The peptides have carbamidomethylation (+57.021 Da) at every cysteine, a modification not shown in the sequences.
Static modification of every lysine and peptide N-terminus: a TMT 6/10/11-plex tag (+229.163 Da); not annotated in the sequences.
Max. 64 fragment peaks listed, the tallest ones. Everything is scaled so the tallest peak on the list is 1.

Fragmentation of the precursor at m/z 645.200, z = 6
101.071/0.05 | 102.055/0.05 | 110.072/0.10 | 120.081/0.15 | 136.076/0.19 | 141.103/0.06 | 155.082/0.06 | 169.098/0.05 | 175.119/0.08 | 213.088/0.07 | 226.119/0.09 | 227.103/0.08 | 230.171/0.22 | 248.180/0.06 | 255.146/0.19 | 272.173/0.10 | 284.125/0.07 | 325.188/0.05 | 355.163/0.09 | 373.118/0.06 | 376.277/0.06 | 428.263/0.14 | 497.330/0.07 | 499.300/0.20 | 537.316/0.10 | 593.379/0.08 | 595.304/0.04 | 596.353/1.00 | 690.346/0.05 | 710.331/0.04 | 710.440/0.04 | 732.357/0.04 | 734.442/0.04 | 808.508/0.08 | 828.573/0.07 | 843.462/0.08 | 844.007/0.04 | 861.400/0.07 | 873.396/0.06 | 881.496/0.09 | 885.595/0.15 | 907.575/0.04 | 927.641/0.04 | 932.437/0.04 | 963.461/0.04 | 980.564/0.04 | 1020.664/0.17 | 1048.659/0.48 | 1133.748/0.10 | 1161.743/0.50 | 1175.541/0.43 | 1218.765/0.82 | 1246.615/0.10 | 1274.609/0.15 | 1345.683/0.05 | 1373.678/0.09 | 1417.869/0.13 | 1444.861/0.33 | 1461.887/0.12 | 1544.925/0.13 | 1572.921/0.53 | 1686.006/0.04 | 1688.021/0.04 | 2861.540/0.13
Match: AAVKGYLGPEQLPDCLKGCDVVVIPAGVPR
ID confidence: 0.99
Elemental formula: C165[13C]12H292N41[15N]3O47S2
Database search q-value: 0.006
Taxon: Homo sapiens
Precursor neutral mass: 3865.156 Da
Residues whose order the peaks leave open: A1-K4, P9-E10, P13-V21, V23-I24, G27-V28
Fragment assignments: 596.353 (y6+) | 1218.765 (b8+) | 1572.921 (b11+) | 1161.743 (b7+) | 1048.659 (b6+) | 1444.861 (b10+) | 230.171 (whole tag) | 499.300 (y5+) | 255.146 (y2-NH3+) | 136.076 (Y immonium) | 1020.664 (a6+) | 885.595 (b5+) | 428.263 (y4+) | 1544.925 (a11+) | 272.173 (y2+) | 1133.748 (a7+) | 226.119 (internal PAG) | 355.163 (internal PEQ) | 808.508 (y8+) | 227.103 (internal PE) | 843.462 (internal PDCLK) | 175.119 (y1+) | 828.573 (b4+) | 213.088 (internal PD) | 284.125 (internal GPE) | 373.118 (internal PDC) | 141.103 (internal PA-CO) | 155.082 (internal GP) | 690.346 (internal KGCD) | 325.188 (internal PAGV) | 101.071 (Q immonium) | 169.098 (internal PA) | 102.055 (E immonium) | 907.575 (y9+) | 1686.006 (b12+)

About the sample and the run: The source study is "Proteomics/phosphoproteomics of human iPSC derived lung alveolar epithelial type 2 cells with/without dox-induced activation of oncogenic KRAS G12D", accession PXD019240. Species sampled: Homo sapiens. Experimental condition: strain: iPSC line with NKX2-1 GFP and SFTPC tdTomato reporters; material: iPSC-derived alveolar epithelial type 2 cells; genotype: doxycycline-inducible KRAS G12D in AAVS1; extract: whole proteome; tmt mix: doxycycline vs vehicle. The protease here was trypsin. Analysis was carried out on Q Exactive HF-X. Multiply charged fragments may be listed at their singly charged m/z, since the data were charge-deconvoluted.